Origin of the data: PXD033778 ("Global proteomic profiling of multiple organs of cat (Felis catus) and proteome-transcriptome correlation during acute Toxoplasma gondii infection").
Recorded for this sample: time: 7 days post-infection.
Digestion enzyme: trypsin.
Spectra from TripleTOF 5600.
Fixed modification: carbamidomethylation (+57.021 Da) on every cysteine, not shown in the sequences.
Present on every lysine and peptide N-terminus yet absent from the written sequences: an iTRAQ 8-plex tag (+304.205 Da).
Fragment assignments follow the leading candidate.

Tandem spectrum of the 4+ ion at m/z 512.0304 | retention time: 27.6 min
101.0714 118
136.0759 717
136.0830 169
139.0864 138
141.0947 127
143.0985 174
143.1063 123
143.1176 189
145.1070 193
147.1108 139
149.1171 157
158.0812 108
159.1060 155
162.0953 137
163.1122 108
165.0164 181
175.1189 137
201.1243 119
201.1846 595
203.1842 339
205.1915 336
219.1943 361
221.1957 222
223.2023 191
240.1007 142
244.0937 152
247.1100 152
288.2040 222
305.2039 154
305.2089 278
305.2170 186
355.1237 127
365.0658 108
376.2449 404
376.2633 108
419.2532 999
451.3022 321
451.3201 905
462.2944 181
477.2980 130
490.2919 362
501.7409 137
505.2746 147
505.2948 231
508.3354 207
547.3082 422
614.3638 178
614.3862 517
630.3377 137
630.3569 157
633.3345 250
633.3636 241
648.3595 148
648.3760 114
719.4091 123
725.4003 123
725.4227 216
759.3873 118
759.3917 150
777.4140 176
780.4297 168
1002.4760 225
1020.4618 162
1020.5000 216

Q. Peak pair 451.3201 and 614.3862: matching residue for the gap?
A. The two peaks differ by 163.0661; this matches tyrosine (Y), residue mass 163.0633.

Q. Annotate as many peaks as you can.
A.
451.3201 y1+ +K
614.3862 y2+ +Y
419.2532 b1+ +N
490.2919 b2+ +A
547.3082 b3+ +G
648.3595 b4+ +T
777.4140 b5+ +E
1020.5000 b7+ +QD
725.4227 y3-NH3+
630.3569 b4-H2O+
759.3917 b5-H2O+
1002.4760 b7-H2O+
462.2944 a2+
101.0714 imm(Q)
136.0759 imm(Y)

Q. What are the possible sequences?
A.
* NAGTEQDLGIQYK, probability 0.99

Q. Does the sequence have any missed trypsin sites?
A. No site was missed.

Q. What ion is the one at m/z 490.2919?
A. Peak m/z 490.2919 -> b2+: the first 2 residues (NA), charge 1+.